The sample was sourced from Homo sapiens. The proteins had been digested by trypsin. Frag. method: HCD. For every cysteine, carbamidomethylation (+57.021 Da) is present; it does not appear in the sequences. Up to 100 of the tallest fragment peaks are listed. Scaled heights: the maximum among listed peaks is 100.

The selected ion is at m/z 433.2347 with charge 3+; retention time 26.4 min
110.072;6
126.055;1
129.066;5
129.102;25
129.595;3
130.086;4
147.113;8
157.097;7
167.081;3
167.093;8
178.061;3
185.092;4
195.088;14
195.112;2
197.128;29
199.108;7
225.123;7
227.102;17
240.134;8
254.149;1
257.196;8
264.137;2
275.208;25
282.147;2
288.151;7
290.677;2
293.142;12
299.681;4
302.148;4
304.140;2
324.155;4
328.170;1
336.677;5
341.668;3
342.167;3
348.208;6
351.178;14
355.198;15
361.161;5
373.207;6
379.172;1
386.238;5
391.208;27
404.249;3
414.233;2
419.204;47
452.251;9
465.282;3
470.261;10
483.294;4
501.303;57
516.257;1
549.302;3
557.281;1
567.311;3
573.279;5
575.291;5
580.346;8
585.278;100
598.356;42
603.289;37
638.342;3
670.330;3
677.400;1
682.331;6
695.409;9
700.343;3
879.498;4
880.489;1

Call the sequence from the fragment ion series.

The precursor sits at m/z 433.2347 with charge 3+, so the neutral mass is 1296.682 Da.

y series | from C-terminus | start H2O + H+ (19.018):
y1 147.113: +128.095 = K
y2 275.208: +128.095 = K
y3 404.249: +129.041 = E
y4 501.303: +97.054 = P
y5 598.356: +97.053 = P
y6 695.409: +97.053 = P
y8 879.498: +184.089 = perhaps P + S (order unknown)
Step from the final y ion to the whole peptide (MH+): 418.19 = a gap, not read here

b series, read from the N-terminus, beginning at a proton (1.007):
b? 225.123: +224.116 = a gap, not read here
b? 282.147: +57.024 = G
b? 419.204: +137.057 = H
b? 516.257: +97.053 = P
b? 603.289: +87.032 = S
b? 700.343: +97.054 = P

These steps get as far as [224.116 Da]GHPSPPPEKK, leaving the gaps open.

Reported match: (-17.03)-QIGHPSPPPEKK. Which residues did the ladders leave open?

The gap of 224.116 is (-17.03)-QI, calculated 224.116.
The peptide's calculated mass is 1296.683 Da.

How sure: 99%
Identified fragments:
mz,ion
110.072,imm(H)
129.102,y1-H2O
129.595,y2-NH3(2+)
130.086,y1-NH3
147.113,y1
157.097,internal PS-CO
167.081,internal PS-H2O
167.093,internal GH-CO
185.092,internal PS
195.088,internal GH
195.112,internal PP
197.128,a2
199.108,internal PE-CO
225.123,b2
227.102,internal PE
254.149,a3
257.196,y2-H2O
264.137,b3-H2O
275.208,y2
282.147,b3
290.677,y5-H2O(2+)
293.142,b6-H2O(2+)
299.681,y5(2+)
302.148,b6(2+)
324.155,internal PPE
341.668,b7-H2O(2+)
348.208,y6(2+)
355.198,internal PEK
379.172,internal GHPS
386.238,y3-H2O
391.208,a4
404.249,y3
419.204,b4
452.251,internal PPEK
483.294,y4-H2O
501.303,y4
516.257,b5
549.302,internal PPPEK
575.291,a6
580.346,y5-H2O
585.278,b6-H2O
598.356,y5
603.289,b6
677.400,y6-H2O
682.331,b7-H2O
695.409,y6
700.343,b7
879.498,y8